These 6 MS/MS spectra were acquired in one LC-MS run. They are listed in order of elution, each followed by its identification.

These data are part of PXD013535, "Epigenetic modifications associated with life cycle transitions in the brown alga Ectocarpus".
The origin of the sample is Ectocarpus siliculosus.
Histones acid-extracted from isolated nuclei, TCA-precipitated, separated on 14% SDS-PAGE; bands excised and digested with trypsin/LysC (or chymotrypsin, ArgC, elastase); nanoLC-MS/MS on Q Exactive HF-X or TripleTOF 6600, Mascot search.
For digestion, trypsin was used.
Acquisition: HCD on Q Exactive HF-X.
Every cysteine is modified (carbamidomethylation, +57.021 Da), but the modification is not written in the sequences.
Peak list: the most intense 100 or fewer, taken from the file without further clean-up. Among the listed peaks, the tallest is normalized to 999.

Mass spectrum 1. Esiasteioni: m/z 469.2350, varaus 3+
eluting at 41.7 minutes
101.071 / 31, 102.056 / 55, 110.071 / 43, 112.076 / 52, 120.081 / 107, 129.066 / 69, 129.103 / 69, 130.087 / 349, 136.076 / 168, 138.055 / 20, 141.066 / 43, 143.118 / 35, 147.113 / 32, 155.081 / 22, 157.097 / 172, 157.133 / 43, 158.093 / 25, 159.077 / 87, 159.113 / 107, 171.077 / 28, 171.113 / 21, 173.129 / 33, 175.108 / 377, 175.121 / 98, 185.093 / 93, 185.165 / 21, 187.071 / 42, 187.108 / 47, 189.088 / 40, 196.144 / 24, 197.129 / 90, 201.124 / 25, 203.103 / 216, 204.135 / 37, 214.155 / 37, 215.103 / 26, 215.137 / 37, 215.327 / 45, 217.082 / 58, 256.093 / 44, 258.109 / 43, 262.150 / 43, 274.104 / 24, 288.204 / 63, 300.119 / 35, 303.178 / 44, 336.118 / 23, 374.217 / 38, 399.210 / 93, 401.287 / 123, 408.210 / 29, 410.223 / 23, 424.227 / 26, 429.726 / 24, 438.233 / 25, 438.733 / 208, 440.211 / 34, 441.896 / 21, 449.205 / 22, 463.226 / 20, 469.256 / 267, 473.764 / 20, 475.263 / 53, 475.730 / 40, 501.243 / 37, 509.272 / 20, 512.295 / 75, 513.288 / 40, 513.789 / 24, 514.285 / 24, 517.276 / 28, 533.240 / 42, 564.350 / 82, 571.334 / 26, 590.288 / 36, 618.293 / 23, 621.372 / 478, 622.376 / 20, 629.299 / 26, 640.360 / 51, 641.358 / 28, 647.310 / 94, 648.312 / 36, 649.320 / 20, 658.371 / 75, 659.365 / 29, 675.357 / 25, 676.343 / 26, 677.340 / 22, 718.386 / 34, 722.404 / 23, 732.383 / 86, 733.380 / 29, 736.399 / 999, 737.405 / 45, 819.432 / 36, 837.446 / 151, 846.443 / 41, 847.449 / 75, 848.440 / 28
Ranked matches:
1) QLVDAM(ox)GYIHSR 0.90
Peak identities: 101.07 = a1, 110.07 = imm. H, 136.08 = imm. Y, 158.09 = y1-NH3, 175.12 = y1, 214.16 = a2, 262.15 = y2, 399.21 = y3, 408.21 = y7-CH4SO^2, 438.23 = b4-H2O, 440.21 = y7^2, 463.23 = prec-H2O^3, 475.73 = y8^2, 501.24 = y9-CH4SO^2, 509.27 = b5-H2O, 512.30 = y4, 533.24 = y9^2, 675.36 = y5, 732.38 = y6, 733.38 = y6 M+1
Another precursor seems to contribute: GRPIFSVGDTAAGR, charge 3, m/z 468.58; its peaks: 303.18 = y3, 374.22 = y4, 475.26 = y5, 571.33 = b5, 590.29 = y6, 647.31 = y7, 658.37 = b6

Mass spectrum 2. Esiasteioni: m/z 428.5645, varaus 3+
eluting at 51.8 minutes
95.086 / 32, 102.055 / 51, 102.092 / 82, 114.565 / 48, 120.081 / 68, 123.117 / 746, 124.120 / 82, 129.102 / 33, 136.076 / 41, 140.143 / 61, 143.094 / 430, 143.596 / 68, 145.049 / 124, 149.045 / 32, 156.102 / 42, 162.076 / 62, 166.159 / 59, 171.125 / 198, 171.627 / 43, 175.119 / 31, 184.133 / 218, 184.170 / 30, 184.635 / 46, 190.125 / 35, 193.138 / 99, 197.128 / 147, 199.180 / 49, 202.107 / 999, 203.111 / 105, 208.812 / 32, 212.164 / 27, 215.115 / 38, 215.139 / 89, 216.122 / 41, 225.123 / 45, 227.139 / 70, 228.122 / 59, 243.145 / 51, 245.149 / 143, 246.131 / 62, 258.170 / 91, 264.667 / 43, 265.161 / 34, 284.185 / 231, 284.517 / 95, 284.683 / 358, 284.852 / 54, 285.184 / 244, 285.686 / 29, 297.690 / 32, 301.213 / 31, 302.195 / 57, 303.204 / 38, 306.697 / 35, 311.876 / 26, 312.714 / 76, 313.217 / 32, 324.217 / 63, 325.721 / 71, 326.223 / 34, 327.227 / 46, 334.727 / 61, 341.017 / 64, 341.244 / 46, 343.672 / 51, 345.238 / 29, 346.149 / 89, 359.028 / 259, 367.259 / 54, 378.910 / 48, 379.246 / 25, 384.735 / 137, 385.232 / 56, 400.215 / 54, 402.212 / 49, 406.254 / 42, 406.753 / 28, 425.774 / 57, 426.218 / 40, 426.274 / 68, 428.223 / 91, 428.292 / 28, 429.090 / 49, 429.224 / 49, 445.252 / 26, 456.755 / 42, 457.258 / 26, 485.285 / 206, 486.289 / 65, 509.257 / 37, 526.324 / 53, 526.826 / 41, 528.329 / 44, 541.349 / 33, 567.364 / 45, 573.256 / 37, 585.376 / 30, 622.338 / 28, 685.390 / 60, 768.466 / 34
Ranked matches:
1) ELELLLM(ox)HNR 0.90
Peak identities: 102.06 = a1, 175.12 = y1, 215.14 = a2, 225.12 = b2-H2O, 343.67 = y5^2, 400.22 = y6^2, 426.22 = y3, 456.76 = y7^2, 457.26 = y7^2 M+1, 509.26 = y4-CH4SO, 573.26 = y4, 622.34 = y5-CH4SO

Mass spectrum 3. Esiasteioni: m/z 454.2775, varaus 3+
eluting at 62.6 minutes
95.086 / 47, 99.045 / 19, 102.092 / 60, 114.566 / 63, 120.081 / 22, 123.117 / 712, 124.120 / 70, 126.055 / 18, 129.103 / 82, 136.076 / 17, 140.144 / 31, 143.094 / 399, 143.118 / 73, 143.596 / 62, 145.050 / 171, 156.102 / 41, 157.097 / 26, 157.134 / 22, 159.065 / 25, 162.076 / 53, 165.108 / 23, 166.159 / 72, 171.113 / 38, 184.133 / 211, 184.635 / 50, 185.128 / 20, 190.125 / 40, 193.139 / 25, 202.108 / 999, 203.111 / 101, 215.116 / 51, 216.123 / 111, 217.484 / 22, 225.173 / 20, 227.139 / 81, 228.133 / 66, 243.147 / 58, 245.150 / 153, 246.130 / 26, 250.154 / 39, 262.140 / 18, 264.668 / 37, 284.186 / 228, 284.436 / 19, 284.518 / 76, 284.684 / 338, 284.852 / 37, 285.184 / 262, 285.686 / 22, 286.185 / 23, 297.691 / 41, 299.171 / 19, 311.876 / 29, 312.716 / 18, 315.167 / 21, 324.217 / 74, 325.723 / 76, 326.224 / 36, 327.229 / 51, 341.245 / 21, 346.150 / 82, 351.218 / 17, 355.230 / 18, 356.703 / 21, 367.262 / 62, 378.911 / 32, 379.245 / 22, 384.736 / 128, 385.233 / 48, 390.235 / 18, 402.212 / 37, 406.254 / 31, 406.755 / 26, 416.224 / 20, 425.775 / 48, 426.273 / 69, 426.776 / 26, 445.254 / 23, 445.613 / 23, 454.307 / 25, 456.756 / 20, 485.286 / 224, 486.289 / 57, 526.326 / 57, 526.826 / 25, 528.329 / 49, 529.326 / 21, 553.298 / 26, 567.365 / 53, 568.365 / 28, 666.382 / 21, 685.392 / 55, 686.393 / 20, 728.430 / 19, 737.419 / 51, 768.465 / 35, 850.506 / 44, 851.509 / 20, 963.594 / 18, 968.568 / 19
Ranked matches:
1) VAGVALLALYKDK 0.90
Peak identities: 129.10 = y1-H2O, 136.08 = imm. Y, 143.12 = a2, 171.11 = b2, 228.13 = b3, 262.14 = y2, 390.24 = y3, 553.30 = y4, 666.38 = y5, 737.42 = y6, 850.51 = y7, 851.51 = y7 M+1, 963.59 = y8

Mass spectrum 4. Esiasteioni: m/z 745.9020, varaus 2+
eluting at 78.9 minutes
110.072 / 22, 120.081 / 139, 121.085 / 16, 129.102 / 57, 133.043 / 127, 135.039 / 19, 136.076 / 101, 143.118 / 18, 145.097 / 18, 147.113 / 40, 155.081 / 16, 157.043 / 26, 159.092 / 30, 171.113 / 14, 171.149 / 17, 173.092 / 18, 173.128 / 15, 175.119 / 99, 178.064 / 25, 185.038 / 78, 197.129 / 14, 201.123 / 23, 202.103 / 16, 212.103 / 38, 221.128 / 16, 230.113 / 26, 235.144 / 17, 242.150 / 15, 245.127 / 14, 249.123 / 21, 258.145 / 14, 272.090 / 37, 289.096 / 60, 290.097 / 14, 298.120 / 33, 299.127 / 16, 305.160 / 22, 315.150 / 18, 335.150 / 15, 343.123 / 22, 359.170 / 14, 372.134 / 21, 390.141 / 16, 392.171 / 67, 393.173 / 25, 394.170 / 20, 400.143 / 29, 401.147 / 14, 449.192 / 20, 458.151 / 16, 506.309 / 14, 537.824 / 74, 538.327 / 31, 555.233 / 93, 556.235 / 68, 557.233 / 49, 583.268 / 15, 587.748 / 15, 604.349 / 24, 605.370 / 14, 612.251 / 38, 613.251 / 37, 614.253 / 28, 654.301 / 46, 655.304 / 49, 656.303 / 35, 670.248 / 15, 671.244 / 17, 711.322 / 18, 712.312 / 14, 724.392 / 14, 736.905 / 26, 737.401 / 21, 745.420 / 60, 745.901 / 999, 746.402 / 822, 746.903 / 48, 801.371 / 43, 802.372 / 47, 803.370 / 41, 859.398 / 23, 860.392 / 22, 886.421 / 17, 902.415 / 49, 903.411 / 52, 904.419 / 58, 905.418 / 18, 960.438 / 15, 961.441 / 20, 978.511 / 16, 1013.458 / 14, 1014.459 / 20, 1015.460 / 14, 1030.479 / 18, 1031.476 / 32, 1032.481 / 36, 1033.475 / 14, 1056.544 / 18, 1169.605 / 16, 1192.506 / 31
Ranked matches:
1) (ac)-ASTDREALVALFR 0.99
Peak identities: 120.08 = imm. F, 121.09 = imm. F M+1, 173.09 = a2, 175.12 = y1, 305.16 = y2-NH3, 506.31 = y4, 537.82 = y9^2, 538.33 = y9^2 M+1, 605.37 = y5, 736.91 = prec-H2O^2, 737.40 = prec-H2O^2 M+1, 745.90 = prec^2, 746.40 = prec^2 M+1, 746.90 = prec^2 M+2, 886.42 = b8, 1056.54 = b10, 1169.61 = b11

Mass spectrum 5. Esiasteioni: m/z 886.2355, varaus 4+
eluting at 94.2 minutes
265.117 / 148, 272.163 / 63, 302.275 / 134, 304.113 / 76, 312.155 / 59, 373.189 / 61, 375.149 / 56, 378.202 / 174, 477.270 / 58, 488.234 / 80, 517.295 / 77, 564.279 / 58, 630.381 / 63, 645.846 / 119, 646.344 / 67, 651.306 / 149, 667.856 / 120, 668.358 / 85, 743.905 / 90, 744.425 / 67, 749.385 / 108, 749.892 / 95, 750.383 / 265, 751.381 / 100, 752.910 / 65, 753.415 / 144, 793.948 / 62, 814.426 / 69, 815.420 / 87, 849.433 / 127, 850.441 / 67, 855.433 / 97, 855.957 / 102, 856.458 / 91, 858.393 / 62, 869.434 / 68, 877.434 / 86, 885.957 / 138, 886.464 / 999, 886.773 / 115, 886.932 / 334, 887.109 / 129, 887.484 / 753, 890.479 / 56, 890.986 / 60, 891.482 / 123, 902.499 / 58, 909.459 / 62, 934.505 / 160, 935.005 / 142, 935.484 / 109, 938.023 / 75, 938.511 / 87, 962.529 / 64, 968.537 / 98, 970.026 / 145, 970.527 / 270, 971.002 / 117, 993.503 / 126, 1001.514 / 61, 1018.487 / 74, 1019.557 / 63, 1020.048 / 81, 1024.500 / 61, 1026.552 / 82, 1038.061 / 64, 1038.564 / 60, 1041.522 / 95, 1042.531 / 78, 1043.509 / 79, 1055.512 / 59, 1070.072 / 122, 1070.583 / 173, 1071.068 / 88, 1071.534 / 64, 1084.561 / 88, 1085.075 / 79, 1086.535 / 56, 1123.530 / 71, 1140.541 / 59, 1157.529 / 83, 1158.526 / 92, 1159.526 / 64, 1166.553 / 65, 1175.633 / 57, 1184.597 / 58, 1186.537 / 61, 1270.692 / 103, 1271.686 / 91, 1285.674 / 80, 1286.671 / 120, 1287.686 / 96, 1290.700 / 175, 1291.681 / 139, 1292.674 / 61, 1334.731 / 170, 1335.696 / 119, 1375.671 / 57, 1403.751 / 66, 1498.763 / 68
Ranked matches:
1) TYLVGDKITLADITVASALVYPM(ox)KLVVSPEYR 0.90
Peak identities: 265.12 = b2, 373.19 = internal PM(ox)K, 378.20 = b3, 477.27 = b4, 564.28 = y4, 645.85 = b12^2, 646.34 = b12^2 M+1, 651.31 = y5, 667.86 = y11^2, 668.36 = y11^2 M+1, 743.91 = b14-H2O^2, 749.39 = y12^2, 749.89 = y12^2 M+1, 750.38 = y6, 751.38 = y6 M+1, 752.91 = b14^2, 793.95 = b15-NH3^2, 849.43 = y7, 850.44 = y7 M+1, 902.50 = y16-CH4SO^2, 934.51 = y16^2, 935.01 = y16^2 M+1, 938.02 = y17-CH4SO^2, 962.53 = y8, 970.03 = y17^2, 970.53 = y17^2 M+1, 1019.56 = y18^2, 1070.07 = y19^2, 1070.58 = y19^2 M+1, 1175.63 = y21-NH3^2, 1290.70 = b12, 1334.73 = y11, 1403.75 = b13
Another precursor seems to contribute: TSDIAPGELVGVTQDGQELLIAADLK, charge 3, m/z 885.14; its peaks: 304.11 = b3, 488.23 = b5, 517.30 = y5, 630.38 = y6

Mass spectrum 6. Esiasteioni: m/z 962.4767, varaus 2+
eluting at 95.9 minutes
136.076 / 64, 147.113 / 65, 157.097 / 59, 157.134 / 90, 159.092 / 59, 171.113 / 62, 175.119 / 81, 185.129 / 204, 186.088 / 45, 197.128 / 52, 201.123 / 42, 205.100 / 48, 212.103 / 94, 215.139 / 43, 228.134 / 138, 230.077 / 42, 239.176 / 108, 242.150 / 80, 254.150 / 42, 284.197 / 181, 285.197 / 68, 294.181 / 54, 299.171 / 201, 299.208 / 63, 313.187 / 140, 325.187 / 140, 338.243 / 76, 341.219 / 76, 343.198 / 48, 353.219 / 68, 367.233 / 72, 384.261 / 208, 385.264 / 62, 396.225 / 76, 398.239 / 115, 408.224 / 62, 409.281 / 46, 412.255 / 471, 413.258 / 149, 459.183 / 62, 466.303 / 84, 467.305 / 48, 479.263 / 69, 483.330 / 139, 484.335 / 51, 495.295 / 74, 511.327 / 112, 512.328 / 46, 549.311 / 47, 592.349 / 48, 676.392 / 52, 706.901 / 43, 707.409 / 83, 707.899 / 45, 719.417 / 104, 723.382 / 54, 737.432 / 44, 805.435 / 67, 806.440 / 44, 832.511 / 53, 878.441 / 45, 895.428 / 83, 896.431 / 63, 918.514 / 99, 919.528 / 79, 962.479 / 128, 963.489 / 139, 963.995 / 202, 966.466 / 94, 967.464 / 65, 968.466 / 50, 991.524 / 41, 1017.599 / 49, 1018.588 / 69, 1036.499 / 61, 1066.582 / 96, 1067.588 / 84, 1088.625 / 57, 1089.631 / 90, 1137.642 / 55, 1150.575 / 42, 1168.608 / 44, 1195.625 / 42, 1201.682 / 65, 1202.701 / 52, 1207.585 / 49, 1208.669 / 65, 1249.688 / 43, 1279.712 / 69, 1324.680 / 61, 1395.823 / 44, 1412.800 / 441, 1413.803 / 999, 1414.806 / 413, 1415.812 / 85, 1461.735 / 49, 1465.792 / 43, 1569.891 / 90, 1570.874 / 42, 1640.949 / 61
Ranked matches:
1) DSANAGEAAAYAIGLTMLGK 0.90
Peak identities: 136.08 = imm. Y, 147.11 = y1, 299.21 = y3-H2O, 459.18 = b5, 549.31 = y5, 719.42 = y7, 832.51 = y8, 962.48 = prec^2, 1066.58 = y10, 1067.59 = y10 M+1, 1137.64 = y11, 1208.67 = y12, 1279.71 = y13, 1465.79 = y15
Another precursor seems to contribute: ALVAGVPNLAVLETLDTVK, charge 2, m/z 962.06; its peaks: 185.13 = b2, 284.20 = b3, 412.26 = b5, 511.33 = b6, 676.39 = y6, 805.44 = y7, 918.51 = y8, 1088.63 = y10, 1412.80 = y13